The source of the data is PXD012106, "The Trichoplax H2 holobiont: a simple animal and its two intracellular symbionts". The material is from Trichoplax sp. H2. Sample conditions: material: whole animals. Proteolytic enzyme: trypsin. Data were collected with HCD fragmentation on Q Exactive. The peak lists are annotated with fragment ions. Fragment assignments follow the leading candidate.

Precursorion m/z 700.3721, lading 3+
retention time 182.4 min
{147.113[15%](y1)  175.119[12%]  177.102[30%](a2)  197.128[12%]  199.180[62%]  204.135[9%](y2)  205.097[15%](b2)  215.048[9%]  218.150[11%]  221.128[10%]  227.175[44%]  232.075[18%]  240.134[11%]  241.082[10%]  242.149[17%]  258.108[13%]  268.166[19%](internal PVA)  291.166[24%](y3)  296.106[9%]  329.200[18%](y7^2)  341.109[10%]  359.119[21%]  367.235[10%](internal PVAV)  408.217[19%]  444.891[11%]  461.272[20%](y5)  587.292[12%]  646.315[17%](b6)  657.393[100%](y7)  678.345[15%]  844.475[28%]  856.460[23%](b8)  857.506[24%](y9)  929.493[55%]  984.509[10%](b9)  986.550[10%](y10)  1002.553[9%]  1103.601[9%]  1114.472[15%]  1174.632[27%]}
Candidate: GFEKPSPIQEESIPVAVSGK, probability 99%
Modifications: none; Intensity explained: 42%; Bond coverage: 11 of 19; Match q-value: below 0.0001; Protein: RNA helicase (TRIADDRAFT_51339, B3RIJ4)